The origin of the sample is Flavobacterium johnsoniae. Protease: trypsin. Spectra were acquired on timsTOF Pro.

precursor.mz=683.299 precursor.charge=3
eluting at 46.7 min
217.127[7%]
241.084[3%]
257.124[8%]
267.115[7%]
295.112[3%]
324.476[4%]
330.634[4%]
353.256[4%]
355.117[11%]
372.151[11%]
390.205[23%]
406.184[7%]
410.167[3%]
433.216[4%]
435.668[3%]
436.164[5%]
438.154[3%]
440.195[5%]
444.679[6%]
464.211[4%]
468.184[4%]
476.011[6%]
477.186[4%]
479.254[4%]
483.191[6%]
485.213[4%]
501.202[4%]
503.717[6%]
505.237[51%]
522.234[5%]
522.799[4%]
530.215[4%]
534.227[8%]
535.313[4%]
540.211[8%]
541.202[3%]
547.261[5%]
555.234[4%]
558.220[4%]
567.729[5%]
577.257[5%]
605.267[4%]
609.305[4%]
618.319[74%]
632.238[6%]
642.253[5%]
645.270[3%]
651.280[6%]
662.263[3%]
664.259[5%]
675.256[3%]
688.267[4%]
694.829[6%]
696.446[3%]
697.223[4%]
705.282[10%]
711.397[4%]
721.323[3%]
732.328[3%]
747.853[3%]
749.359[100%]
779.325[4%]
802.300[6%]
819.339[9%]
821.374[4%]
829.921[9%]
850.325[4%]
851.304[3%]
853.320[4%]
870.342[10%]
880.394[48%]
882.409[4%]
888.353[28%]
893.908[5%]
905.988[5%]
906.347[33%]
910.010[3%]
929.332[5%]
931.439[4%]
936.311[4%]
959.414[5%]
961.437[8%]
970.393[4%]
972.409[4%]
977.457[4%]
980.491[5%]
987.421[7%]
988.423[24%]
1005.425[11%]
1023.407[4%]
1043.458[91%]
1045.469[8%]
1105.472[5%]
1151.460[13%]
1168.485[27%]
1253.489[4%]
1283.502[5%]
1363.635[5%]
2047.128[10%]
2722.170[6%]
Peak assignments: {"257.124": "int(QQ)", "267.115": "int(YM-CO)", "295.112": "int(YM)", "372.151": "int(DQQ)", "390.205": "y4", "464.211": "int(NSVY)", "483.191": "b4-H2O", "501.202": "b4", "505.237": "y5", "522.234": "y9++", "530.215": "a5", "540.211": "b5-H2O", "558.220": "b5", "618.319": "y6", "688.267": "b6-NH3", "705.282": "b6", "732.328": "y7-NH3", "749.359": "y7", "802.300": "b7-NH3", "819.339": "b7", "880.394": "y8", "888.353": "b8-H2O", "893.908": "y16-NH3++", "906.347": "b8", "987.421": "b9-H2O", "1005.425": "b9", "1043.458": "y9", "1151.460": "b10-NH3", "1168.485": "b10"}
Top hit: EDQQGFNSVYMMLDSGAR, probability 0.99
Chemical formula: C85H130N24O31S2 | Calculated monoisotopic mass: 2046.8775 Da | Explained intensity: 63% | Bonds covered: 11 of 17 | Neutral mass: 2046.875 Da